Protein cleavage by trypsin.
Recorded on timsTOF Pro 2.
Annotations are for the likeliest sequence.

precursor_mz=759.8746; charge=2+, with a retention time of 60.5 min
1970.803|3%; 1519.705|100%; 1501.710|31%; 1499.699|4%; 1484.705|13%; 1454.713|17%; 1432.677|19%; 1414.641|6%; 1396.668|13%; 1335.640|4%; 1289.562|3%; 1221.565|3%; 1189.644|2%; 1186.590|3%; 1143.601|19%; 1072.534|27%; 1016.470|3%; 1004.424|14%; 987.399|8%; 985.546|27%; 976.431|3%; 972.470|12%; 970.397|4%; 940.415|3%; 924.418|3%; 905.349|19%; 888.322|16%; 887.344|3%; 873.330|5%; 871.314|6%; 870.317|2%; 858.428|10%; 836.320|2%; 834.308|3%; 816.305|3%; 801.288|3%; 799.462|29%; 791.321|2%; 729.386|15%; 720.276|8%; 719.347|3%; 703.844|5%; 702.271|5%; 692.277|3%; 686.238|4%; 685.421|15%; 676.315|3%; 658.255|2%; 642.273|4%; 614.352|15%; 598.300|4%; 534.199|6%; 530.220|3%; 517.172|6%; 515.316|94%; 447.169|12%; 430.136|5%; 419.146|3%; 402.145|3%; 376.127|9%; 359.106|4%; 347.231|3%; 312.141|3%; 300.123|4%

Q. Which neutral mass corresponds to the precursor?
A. 1517.735 Da, i.e. (m/z − 1.00728) × 2.

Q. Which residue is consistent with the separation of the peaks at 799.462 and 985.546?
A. The residue matching the gap of 186.084 is tryptophan (W), residue mass 186.079.

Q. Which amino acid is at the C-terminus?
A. Lysine (K)

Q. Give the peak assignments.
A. y3+ +SIK (347.231) | y5+ +PA (515.316) | y7+ +AV (685.421) | y8+ +N (799.462) | y9+ +W (985.546) | y11+ +AS (1143.601) | b3+ +NNM[Oxidation] (376.127) | b4+ +A (447.169) | b5+ +S (534.199) | b6+ +W (720.276) | b7+ +N (834.308) | b8+ +A (905.349) | b9+ +V (1004.424) | b3-NH3+ (359.106) | b4-NH3+ (430.136) | b5-NH3+ (517.172) | b6-H2O+ (702.271) | b7-H2O+ (816.305) | b8-H2O+ (887.344) | b8-NH3+ (888.322) | b9-NH3+ (987.399) | a6+ (692.277) | a9+ (976.431)

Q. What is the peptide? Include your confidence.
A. NNM[Oxidation]ASWNAVPASIK
Conf.: confident
Likely also present: SPDFTNENPLETR [z=2] - y6+ (729.386) | b7+ (791.321) | y7+ (858.428) | y8+ (972.470)